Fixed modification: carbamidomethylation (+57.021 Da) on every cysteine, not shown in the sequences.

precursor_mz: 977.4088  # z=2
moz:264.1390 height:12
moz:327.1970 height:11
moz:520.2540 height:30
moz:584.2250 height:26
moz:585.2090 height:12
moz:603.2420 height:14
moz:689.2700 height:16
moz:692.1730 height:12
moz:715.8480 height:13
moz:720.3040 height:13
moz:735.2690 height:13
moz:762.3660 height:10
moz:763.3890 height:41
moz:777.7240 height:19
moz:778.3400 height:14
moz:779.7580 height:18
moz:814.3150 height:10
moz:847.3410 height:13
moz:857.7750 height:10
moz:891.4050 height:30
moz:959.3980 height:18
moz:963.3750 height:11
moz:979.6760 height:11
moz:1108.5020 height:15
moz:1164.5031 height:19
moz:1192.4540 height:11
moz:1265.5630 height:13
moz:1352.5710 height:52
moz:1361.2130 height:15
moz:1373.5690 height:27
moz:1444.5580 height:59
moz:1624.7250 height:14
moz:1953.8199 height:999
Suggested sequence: SNEAEASTGDTEGSVGSAER
Estimated probability: 90%
Molecular formula: C74H120N24O38
Precursor error: -8.4 ppm
Bond coverage: 6 of 19
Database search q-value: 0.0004
Protein: Letm1 RBD domain-containing protein (PDIGIT_LOCUS2231, A0A9W4U4E5)
Species: Periconia digitata
Neutral mass: 1952.803 Da
Termini: one end was not made by the enzyme
Marked peaks: y8 (762.3660), y9 (891.4050), y12 (1164.5031), y13 (1265.5630), y14 (1352.5710), b7 (689.2700), b9 (847.3410), b12 (1192.4540), b6-H2O (584.2250), b6-NH3 (585.2090), parent (1953.8199)

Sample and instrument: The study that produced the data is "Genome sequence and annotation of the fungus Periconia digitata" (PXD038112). The sample analysed here came from Periconia digitata. Recorded for this sample: strain: Y3 (CNCM I-4278); material: mycelium. Proteins were digested with trypsin. The data come from timsTOF Pro.